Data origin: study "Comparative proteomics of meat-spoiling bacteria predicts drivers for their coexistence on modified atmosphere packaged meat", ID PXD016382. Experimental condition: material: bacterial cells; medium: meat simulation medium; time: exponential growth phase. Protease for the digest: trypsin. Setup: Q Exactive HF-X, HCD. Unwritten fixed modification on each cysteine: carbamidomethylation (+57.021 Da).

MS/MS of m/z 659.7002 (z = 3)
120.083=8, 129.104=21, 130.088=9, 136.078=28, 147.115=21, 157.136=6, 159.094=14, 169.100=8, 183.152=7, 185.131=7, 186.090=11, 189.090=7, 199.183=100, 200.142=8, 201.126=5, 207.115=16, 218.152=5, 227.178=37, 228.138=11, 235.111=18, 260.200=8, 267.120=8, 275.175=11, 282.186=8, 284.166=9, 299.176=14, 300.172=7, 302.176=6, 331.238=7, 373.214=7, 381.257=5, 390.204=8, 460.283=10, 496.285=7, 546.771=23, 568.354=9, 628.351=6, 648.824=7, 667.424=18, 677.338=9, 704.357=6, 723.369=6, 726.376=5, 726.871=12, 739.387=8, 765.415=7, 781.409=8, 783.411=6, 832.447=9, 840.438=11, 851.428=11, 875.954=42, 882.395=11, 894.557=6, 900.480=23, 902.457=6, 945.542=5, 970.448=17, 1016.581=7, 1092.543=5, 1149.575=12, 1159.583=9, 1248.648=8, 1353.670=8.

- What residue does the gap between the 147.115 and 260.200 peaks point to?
  The residue mass of leucine or isoleucine (L/I) is 113.084, which matches the gap of 113.085.

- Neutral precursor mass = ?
  Taking the proton mass 1.00728 off the m/z and then multiplying by 3 gives 1976.079 Da.

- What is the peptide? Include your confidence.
  1. LIANIVGHMQPVEDEAIK | 90%

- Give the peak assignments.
  147.12 [y1]; 260.20 [y2]; 331.24 [y3]; 460.28 [y4]; 704.36 [y6]; 900.48 [y8]; 1159.58 [y10]; 648.82 [y11++]; 1353.67 [y12]; 677.34 [y12++]; 726.87 [y13++]; 783.41 [y14++]; 840.44 [y15++]; 875.95 [y16++]; 227.18 [b2]; 129.10 [y1-H2O]; 130.09 [y1-NH3]; 199.18 [a2]; 157.14 [int IA-CO]; 185.13 [int IA]; 186.09 [int AN]; 200.14 [int NI-CO]; 228.14 [int NI]; 299.18 [int IAN]

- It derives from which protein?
  Catalase (RAK27_11075, A0AAW9JRT4, Carnobacterium maltaromaticum), residues 442 to 459.

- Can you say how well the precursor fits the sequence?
  Calc. m/z 659.6873, error +19.5 ppm.

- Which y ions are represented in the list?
  y1, y2, y3, y4, y6, y8, y10, y11, y12, y13, y14, y15 and y16.